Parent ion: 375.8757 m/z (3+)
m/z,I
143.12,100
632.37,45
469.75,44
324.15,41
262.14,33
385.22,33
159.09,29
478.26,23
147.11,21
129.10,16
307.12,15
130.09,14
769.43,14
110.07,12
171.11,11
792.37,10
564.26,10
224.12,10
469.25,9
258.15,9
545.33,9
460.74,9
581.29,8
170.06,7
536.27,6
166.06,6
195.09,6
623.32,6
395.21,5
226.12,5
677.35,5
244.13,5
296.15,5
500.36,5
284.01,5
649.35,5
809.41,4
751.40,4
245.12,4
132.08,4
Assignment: GLWHSGLIDK - confident, 99%
Formula: C52H80N14O14; Mass error: +6.6 ppm; Matched intensity: 80%; Backbone bonds with an ion: 6 of 9; Taxon: Homo sapiens; Precursor neutral mass: 1124.605 Da; Order not shown by the fragments: G1-L2, G6-I8
Annotation: 110.07 [imm H], 129.10 [y1-H2O], 130.09 [y1-NH3], 143.12 [a2], 147.11 [y1], 159.09 [imm W], 171.11 [b2], 244.13 [y2-H2O], 245.12 [y2-NH3], 258.15 [internal-SGL], 262.14 [y2], 296.15 [internal-WH-CO], 324.15 [internal-WH], 385.22 [y7++], 395.21 [internal-HSGL], 469.25 [y8-H2O++], 469.75 [y8-NH3++], 478.26 [y8++], 545.33 [y5], 581.29 [b5], 632.37 [y6], 769.43 [y7]

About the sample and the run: Sample source (organism): Homo sapiens. Fragment ions were generated by HCD.